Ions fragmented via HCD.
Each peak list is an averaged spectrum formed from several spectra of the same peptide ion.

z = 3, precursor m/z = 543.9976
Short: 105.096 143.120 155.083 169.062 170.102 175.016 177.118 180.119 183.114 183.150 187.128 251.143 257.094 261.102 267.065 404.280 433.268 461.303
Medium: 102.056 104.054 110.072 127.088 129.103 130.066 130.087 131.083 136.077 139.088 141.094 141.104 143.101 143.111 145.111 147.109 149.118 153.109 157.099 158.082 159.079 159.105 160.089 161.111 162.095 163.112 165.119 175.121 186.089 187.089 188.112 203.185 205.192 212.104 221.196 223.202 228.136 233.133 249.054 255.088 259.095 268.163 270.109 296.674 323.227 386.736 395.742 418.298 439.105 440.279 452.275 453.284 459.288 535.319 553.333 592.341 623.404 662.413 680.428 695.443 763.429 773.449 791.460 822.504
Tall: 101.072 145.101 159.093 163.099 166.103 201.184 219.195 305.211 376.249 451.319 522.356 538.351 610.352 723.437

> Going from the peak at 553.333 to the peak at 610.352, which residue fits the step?
The match is glycine (G): gap 57.019, residue mass 57.021.

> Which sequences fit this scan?
(itraq8)-FTGIVQGTAK(itraq8) (confident, 99%)

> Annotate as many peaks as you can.
immonium Q	101.07
intact tag	305.21
y5-H2O++	395.74
y1	451.32
y2	522.36
b2-H2O	535.32
b2	553.33
b3-H2O	592.34
b3	610.35
y3	623.40
y4-H2O	662.41
y4	680.43
a4	695.44
b4	723.44
y5-NH3	791.46
b5	822.50

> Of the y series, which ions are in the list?
y1, y2, y3 and y4.

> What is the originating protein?
Riboflavin synthase (ribC, P0AFU8), residues 2 to 11.

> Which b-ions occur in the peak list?
b2, b3, b4 and b5.